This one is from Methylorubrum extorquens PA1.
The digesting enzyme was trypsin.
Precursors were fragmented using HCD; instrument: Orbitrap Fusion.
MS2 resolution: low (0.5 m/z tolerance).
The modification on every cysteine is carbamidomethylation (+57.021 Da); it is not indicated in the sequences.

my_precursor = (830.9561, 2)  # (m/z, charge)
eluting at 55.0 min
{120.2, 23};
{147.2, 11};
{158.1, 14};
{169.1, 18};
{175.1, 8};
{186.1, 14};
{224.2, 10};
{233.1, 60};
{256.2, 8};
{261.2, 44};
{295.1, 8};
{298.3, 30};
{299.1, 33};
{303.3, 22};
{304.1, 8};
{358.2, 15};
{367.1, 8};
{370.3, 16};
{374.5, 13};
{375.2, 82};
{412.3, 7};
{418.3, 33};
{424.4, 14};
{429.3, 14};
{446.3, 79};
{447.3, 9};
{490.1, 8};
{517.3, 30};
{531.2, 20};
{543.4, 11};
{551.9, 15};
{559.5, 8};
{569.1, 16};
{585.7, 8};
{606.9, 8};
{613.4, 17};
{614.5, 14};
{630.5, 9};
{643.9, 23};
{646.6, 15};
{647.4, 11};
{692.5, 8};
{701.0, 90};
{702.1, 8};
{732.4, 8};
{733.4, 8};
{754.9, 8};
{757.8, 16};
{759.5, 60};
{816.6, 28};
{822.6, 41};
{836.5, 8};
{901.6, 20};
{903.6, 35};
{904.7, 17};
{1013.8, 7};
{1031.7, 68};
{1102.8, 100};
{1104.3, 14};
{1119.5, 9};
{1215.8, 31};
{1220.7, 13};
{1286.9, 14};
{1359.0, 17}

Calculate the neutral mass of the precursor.
From (m/z − 1.00728) × 2 we get 1659.898 Da.

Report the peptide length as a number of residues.
15 residues in total.

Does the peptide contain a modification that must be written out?
No modification to report.

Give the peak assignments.
147.2 -> y1 +K, 303.3 -> y2 +R, 418.3 -> y3 +D, 517.3 -> y4 +V, 646.6 -> y5 +E, 759.5 -> y6 +I, 816.6 -> y7 +G, 903.6 -> y8 +S, 1031.7 -> y9 +Q, 1102.8 -> y10 +A, 551.9 -> y10 2+, 1215.8 -> y11 +L, 1286.9 -> y12 +A, 643.9 -> y12 2+, 701.0 -> y13 2+ +N, 261.2 -> b2 +FI, 375.2 -> b3 +N, 446.3 -> b4 +A, 559.5 -> b5 +L, 630.5 -> b6 +A, 1013.8 -> y9-H2O, 358.2 -> b3-NH3, 429.3 -> b4-NH3, 613.4 -> b6-NH3, 447.3 -> b4 isotope, 904.7 -> y8 isotope

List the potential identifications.
#1 FINALAQSGIEVDRK 99%